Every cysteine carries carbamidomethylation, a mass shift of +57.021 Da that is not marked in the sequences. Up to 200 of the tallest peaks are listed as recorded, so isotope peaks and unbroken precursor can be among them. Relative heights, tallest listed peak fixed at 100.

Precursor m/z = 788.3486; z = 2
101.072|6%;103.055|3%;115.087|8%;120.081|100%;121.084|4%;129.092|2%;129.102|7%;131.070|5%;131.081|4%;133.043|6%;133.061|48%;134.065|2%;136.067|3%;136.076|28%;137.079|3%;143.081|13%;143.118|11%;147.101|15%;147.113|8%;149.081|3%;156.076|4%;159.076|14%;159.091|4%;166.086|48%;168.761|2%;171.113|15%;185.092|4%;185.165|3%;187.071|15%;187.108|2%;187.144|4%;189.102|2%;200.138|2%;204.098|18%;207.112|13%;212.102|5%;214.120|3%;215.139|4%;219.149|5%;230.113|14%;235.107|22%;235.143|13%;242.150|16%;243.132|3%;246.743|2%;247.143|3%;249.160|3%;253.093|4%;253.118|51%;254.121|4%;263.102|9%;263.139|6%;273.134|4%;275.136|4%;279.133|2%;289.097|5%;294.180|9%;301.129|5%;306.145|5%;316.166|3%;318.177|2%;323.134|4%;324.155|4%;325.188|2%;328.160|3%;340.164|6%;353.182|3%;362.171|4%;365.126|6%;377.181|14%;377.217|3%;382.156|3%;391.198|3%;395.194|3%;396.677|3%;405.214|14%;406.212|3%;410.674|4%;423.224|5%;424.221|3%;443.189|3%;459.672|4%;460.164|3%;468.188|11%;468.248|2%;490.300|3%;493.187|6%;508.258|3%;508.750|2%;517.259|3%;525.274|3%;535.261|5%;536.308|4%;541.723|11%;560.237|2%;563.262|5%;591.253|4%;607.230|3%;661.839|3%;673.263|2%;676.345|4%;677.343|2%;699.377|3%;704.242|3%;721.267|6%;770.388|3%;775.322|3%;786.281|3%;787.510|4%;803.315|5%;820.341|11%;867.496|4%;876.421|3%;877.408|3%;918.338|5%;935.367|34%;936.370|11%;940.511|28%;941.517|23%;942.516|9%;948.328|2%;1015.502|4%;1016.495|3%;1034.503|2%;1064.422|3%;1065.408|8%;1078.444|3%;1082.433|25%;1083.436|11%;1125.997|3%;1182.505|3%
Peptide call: FGCQNNVDFVAASF
Confidence in the match: near certain
Mods: only the fixed ones | Chemical formula: C70H98N18O22S | Mass error: +0.2 ppm | Matched intensity: 43% | Bonds covered: 11 of 13 | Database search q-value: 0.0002 | Precursor neutral mass: 1574.683 Da | Cleavage: one end was not made by the enzyme | Order not shown by the fragments: F1-C3
Labelled peaks: 120.08 -> imm. F, 253.12 -> y2, 166.09 -> y1, 935.37 -> b8, 1082.43 -> b9, 235.11 -> y2-H2O, 242.15 -> int VAA, 377.18 -> y4-H2O, 230.11 -> int AAS, 1083.44 -> b9 M+1, 820.34 -> b7, 936.37 -> b8 M+1, 1065.41 -> b9-NH3, 133.04 -> imm. C(cam), 101.07 -> imm. Q, 721.27 -> b6, 365.13 -> b3, 493.19 -> b4, 803.32 -> b7-NH3, 306.15 -> y3-H2O, 918.34 -> b8-NH3, 212.10 -> int AAS-H2O, 324.16 -> y3, 121.08 -> imm. F M+1, 254.12 -> y2 M+1, 362.17 -> int VDF, 607.23 -> b5, 443.19 -> int NNVD, 704.24 -> b6-NH3, 460.16 -> int GCQN, 328.16 -> int NNV, 395.19 -> y4, 1064.42 -> b9-H2O

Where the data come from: Proteins were cut into peptides with trypsin. Measured on Q Exactive HF (HCD).